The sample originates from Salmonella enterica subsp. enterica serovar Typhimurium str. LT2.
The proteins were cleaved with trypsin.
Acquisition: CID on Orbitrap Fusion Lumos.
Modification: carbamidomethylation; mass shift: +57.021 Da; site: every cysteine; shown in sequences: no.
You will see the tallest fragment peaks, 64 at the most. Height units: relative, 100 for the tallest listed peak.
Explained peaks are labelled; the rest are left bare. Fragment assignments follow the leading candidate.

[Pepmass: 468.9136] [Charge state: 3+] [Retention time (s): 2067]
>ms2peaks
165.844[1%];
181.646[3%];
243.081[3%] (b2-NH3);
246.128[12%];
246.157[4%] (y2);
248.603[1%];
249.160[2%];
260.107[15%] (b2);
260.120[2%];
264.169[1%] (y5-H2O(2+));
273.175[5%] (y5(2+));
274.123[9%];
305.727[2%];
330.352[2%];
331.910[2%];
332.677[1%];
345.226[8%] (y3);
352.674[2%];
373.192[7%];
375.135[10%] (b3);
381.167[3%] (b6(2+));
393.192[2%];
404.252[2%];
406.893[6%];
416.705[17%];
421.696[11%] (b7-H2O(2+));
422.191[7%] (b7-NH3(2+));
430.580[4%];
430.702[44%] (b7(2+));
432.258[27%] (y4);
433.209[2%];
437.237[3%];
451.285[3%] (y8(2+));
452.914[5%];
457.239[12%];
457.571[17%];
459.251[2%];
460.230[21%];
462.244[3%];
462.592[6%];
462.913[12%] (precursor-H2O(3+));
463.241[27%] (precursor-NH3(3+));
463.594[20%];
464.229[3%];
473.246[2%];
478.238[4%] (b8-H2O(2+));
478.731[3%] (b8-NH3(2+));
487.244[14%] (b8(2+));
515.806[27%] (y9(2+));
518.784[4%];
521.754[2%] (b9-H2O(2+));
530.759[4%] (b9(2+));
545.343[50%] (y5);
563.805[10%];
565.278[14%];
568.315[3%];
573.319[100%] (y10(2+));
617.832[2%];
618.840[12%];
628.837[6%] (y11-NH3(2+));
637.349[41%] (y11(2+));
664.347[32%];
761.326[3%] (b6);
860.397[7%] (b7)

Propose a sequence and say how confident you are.
MQDERTVLSVAR
Reliability: 99%

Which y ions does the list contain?
y2, y3, y4, y5, y8, y9, y10 and y11.

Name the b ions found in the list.
b2, b3, b6, b7, b8 and b9.

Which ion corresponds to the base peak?
The peak at m/z 573.319 is assigned to y10(2+), which represents the last 10 residues (DERTVLSVAR), charge 2+.